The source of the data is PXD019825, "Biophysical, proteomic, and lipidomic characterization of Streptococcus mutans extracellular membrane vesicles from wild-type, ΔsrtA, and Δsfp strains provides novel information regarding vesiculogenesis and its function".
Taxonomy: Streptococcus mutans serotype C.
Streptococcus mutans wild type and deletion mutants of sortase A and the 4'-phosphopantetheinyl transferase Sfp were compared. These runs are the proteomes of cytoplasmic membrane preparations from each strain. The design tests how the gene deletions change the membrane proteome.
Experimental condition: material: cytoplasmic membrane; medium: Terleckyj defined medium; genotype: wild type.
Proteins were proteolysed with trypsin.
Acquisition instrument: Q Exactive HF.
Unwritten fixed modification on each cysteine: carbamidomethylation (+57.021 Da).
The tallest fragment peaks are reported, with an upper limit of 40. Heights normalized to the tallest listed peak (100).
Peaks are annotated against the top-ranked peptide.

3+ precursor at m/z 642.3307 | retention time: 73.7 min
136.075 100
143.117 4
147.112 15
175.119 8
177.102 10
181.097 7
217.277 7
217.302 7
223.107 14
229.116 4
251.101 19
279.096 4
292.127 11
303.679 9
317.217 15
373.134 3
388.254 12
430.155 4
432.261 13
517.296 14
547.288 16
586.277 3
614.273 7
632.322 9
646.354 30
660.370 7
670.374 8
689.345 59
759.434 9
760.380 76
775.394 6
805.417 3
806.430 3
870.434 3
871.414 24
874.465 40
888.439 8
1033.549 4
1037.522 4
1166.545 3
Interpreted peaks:
y1+ +K 147.112
y3+ +GI 317.217
y4+ +A 388.254
y5+ +E 517.296
y6+ +D 632.322
y7+ +G 689.345
y8+ +A 760.380
y9+ +Q 888.439
b4+ 432.261
b5+ +D 547.288
b6+ +V 646.354
b7+ +L 759.434
b8+ +D 874.465
b9+ +Y 1037.522
y9-H2O+ 870.434
y9-NH3+ 871.414
a2+ 177.102
int LD 229.116
int DY-CO 251.101
int DY 279.096
int YQ 292.127
int AGDE 373.134
immonium Y 136.075
ID: GFKVDVLDYQAGDEAGIK (prob. 90%)
Mods: none; Elemental formula: C86H133N21O29; Theoretical neutral mass: 1923.9578 Da; Share of listed intensity explained: 83%; Cleavages seen: 13 of 17; Protein: Peptide chain release factor 2 (prfB, A0AAX1K595); Residues: 157-174; Taxon: Streptococcus mutans